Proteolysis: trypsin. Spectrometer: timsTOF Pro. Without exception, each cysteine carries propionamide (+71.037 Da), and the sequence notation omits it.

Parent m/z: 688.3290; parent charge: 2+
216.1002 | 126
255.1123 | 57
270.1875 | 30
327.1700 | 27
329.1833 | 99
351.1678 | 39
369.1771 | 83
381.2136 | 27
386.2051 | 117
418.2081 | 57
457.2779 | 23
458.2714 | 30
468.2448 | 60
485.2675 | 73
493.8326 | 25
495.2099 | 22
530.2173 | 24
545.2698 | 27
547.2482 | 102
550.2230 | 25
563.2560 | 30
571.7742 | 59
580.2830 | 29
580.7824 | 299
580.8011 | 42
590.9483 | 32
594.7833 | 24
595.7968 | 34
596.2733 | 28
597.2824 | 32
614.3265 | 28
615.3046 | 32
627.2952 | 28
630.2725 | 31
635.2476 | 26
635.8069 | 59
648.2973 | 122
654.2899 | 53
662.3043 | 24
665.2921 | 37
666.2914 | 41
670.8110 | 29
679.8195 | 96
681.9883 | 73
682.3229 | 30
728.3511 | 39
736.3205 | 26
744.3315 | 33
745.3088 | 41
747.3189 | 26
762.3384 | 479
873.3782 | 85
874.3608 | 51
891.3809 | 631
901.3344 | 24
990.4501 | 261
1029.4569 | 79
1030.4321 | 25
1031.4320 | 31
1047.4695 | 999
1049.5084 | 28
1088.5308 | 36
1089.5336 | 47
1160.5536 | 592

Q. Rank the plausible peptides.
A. SQIGVENTEENR [0.99]

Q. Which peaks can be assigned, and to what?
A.
- 216.1002: b_2+
- 329.1833: b_3+
- 369.1771: b_4-NH3+
- 386.2051: b_4+
- 418.2081: y_3+
- 457.2779: a_5+
- 468.2448: b_5-NH3+
- 485.2675: b_5+
- 530.2173: y_4-NH3+
- 547.2482: y_4+
- 571.7742: y_10-H2O++
- 580.7824: y_10++
- 597.2824: b_6-NH3+
- 635.8069: y_11-H2O++
- 648.2973: y_5+
- 679.8195: parent-NH3++
- 728.3511: b_7+
- 744.3315: y_6-H2O+
- 745.3088: y_6-NH3+
- 762.3384: y_6+
- 873.3782: y_7-H2O+
- 874.3608: y_7-NH3+
- 891.3809: y_7+
- 990.4501: y_8+
- 1029.4569: y_9-H2O+
- 1030.4321: y_9-NH3+
- 1031.4320: y_9-NH3+ iso1
- 1047.4695: y_9+
- 1160.5536: y_10+

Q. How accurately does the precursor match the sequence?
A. The deviation from the calculated m/z of 688.3260 is +4.3 ppm.